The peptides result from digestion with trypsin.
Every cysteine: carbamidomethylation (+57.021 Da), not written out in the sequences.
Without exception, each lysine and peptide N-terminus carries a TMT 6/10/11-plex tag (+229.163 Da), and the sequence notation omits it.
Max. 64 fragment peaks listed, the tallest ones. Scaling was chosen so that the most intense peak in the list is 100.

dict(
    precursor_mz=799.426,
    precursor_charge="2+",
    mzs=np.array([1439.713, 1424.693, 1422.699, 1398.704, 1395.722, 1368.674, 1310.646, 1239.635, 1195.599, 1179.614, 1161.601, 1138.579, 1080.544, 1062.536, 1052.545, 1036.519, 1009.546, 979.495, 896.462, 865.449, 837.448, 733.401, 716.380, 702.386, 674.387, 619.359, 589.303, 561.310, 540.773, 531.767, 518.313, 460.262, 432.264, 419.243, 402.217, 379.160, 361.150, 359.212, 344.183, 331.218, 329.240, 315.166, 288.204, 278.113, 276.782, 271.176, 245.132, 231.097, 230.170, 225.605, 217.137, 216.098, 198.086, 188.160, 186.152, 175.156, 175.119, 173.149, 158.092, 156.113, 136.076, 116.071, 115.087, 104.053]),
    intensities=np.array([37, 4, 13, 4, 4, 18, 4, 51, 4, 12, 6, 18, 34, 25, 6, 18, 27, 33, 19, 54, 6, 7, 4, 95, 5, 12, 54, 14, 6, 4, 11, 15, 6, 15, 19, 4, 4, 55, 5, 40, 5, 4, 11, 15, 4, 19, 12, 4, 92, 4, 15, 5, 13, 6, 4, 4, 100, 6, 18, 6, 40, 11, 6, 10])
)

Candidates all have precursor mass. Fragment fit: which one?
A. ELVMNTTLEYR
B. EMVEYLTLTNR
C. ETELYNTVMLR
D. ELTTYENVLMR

C fits best. Matching b and y ions: 4 for A, 4 for B, 19 for C and 9 for D.

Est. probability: 0.99
Explained peaks: immonium M at 104.053, immonium Y at 136.076, y1-NH3 at 158.092, y1 at 175.119, int(NT-H2O) at 198.086, int(NT) at 216.098, int(ML-CO) at 217.137, intact tag at 230.170, int(TE) at 231.097, int(ML) at 245.132, y2-NH3 at 271.176, int(YN) at 278.113, y2 at 288.204, int(NTV) at 315.166, a1 at 331.218, int(TEL) at 344.183, b1 at 359.212, int(YNT-H2O) at 361.150, int(YNT) at 379.160, y3-NH3 at 402.217, y3 at 419.243, a2 at 432.264, b2 at 460.262, y4 at 518.313, a3 at 561.310, b3 at 589.303, y5 at 619.359, a4 at 674.387, b4 at 702.386, y6-NH3 at 716.380, y6 at 733.401, b5 at 865.449, y7 at 896.462, b6 at 979.495, y8 at 1009.546, a7 at 1052.545, b7-H2O at 1062.536, b7 at 1080.544, y9 at 1138.579, b8-H2O at 1161.601, b8 at 1179.614, y10 at 1239.635, b9 at 1310.646